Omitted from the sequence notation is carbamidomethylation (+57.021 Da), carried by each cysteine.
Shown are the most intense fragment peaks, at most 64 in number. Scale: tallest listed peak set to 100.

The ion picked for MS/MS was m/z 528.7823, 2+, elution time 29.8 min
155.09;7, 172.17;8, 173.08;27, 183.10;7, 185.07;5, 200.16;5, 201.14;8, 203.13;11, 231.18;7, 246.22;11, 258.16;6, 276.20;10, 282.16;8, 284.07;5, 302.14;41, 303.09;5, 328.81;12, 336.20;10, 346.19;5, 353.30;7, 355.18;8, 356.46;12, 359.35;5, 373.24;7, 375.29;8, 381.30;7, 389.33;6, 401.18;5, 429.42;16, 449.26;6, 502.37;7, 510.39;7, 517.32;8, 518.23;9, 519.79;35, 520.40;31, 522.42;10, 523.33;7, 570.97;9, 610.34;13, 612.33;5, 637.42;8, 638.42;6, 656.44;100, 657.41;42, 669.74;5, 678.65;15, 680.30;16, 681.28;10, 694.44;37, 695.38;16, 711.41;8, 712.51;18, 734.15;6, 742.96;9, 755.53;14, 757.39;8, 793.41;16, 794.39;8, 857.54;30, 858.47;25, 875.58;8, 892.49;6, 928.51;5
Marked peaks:
276.20  y2
375.29  y3
656.44  y6
328.81  y6^2
755.53  y7
173.08  b2
302.14  b3
401.18  b4
258.16  y2-H2O
155.09  b2-H2O
284.07  b3-H2O
892.49  b9-H2O
373.24  a4
519.79  precursor-H2O^2
657.41  y6 M+1
Proposed peptide: GDEVPALVEK
Reliability: 99%
Mods: none; Molecular formula: C46H77N11O17; Error: +0.1 ppm

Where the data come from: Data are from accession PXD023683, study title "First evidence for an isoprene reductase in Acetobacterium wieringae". The sample: organism: enrichment culture (Acetobacterium wieringae and Comamonas sp.); material: cells; medium: H2/bicarbonate minimal medium; treatment: isoprene; time: 10 days. Digestion was done with trypsin. Spectra from Orbitrap Fusion Lumos, fragmentation method HCD. Fragments were measured at unit resolution, so match them within 0.5 m/z.